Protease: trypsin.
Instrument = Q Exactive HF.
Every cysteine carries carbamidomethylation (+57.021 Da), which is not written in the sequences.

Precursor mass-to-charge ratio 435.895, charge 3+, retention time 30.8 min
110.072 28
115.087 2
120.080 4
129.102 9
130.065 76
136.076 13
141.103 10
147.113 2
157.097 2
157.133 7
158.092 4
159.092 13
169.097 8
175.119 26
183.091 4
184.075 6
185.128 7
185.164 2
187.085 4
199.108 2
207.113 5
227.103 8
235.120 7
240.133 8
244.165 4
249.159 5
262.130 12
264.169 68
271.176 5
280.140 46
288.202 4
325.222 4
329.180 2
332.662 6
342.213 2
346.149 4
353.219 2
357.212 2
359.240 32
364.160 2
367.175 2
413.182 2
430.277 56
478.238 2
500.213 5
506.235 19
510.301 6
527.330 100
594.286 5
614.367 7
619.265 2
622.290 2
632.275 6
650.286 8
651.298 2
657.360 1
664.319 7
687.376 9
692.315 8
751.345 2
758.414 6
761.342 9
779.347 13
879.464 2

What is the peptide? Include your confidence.
AAHPEWSPAAIR
Confidence: almost certain
Alternative assignments: none found

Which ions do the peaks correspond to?
immonium H 110.072
a2 115.087
int PA-CO 141.103
int AI-CO 157.133
y1-NH3 158.092
immonium W 159.092
int PA 169.097
y1 175.119
int AI 185.128
int PE-CO 199.108
int PE 227.103
int HP 235.120
int PAA 240.133
b3-H2O 262.130
y5++ 264.169
y2-NH3 271.176
b3 280.140
y2 288.202
y3-NH3 342.213
int HPE-H2O 346.149
int PAAI 353.219
y3 359.240
int HPE 364.160
int PEW 413.182
y4 430.277
a5 478.238
int PEWS 500.213
b5 506.235
y5-NH3 510.301
y5 527.330
y6 614.367
a6 664.319
b6 692.315
b7-H2O 761.342
b7 779.347

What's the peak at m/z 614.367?
m/z 614.367: y6, the last 6 residues (SPAAIR), charge 1+.

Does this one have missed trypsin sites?
None present.